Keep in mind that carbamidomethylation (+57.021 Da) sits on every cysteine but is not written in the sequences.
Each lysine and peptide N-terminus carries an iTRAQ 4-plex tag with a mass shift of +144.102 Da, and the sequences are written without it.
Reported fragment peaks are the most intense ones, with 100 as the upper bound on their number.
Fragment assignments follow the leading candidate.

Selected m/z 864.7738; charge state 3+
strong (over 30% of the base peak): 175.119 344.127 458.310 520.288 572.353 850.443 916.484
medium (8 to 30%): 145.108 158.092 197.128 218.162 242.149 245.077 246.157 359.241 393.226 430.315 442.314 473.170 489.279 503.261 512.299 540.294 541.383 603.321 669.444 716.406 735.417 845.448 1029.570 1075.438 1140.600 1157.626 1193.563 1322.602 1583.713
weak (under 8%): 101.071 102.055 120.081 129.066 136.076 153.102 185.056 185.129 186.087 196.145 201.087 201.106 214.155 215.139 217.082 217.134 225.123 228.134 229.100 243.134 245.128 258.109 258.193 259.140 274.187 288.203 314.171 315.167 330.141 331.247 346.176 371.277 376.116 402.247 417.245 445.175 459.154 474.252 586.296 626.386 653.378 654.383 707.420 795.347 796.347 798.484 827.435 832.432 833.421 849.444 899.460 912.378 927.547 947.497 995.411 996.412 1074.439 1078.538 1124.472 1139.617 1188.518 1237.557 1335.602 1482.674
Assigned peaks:
ion	m/z
y1 +R	175.119
y2 +V	274.187
y3 +Q	402.247
y4 +S	489.279
y5 +N	603.321
y6 +I	716.406
y7 +E	845.448
y8 +A	916.484
y9 +I	1029.570
y10 +Q	1157.626
b1 +T	246.157
b2 +L	359.241
b3 +V	458.310
b4 +N	572.353
b5 +Y	735.417
b6 +D	850.443
b7 +P	947.497
b8 +M	1078.538
b9 +D	1193.563
b10 +E	1322.602
y1-17	158.092
y5-17	586.296
y7-18	827.435
y8-17	899.460
y10-18	1139.617
y10-17	1140.600
b6-18	832.432
b6-17	833.421
a1	218.162
a2	331.247
a3	430.315
a5	707.420
int(IA)	185.129
int(AE)	201.087
int(PM-28)	201.106
int(IQ-28)	214.155
int(EI-28)	215.139
int(DE-28)	217.082
int(EI-18)	225.123
int(IN)	228.134
int(PM)	229.100
int(IQ)	242.149
int(EI)	243.134
int(DE)	245.077
int(IAE)	314.171
int(INS)	315.167
int(NSQ)	330.141
int(DPM)	344.127
int(MDE)	376.116
int(DPMD)	459.154
int(PMDE)	473.170
immonium Q	101.071
immonium E	102.055
immonium Y	136.076
tag ion	145.108
Proposed sequence: TLVNYDPMDEIQIAEINSQVR - very strong
Molecular formula: C109[13C]3H182N29[15N]O38S | Precursor error: -1.1 ppm | Share of listed intensity explained: 66% | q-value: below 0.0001 | Species: Mus musculus | Order not shown by the fragments: none

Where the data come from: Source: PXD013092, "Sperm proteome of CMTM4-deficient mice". Species of origin: Mus musculus. Recorded for this sample: material: sperm; itraq mix: Cmtm4 knockout and wild type. Protease for the digest: trypsin. MS instrument: Q Exactive.